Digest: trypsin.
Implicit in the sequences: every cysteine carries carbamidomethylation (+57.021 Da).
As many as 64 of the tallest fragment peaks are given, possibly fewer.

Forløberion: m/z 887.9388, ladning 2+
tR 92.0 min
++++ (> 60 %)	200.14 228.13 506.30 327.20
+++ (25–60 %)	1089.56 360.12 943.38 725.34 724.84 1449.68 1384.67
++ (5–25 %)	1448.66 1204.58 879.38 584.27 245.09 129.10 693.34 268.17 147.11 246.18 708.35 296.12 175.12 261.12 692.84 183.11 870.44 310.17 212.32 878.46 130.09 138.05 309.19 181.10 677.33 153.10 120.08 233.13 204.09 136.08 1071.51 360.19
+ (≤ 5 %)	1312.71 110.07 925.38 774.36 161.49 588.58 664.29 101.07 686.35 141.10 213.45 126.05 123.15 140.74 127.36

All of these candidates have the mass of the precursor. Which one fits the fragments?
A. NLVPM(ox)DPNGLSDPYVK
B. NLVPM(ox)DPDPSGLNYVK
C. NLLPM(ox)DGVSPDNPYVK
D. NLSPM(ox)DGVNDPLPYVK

The answer is A, NLVPM(ox)DPNGLSDPYVK. Counting the matched b and y ions gives 11 for A, 8 for B, 4 for C and 4 for D.

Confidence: confident
Peak annotations:
m/z 129.10: y1-H2O
m/z 130.09: y1-NH3
m/z 136.08: imm Y
m/z 147.11: y1
m/z 200.14: a2
m/z 228.13: b2
m/z 233.13: int PY-CO
m/z 245.09: int PM(ox)
m/z 246.18: y2
m/z 261.12: int PY
m/z 309.19: b3-H2O
m/z 310.17: b3-NH3
m/z 327.20: b3
m/z 360.12: int PM(ox)D
m/z 360.19: int PYV
m/z 506.30: y4
m/z 584.27: int PNGLSD
m/z 692.84: y13-CH4SO++
m/z 693.34: y13-CH4SO++ iso1
m/z 708.35: y6
m/z 724.84: y13++
m/z 725.34: y13++ iso1
m/z 878.46: y8
m/z 1089.56: y10
m/z 1204.58: y11
m/z 1384.67: y13-CH4SO
m/z 1448.66: y13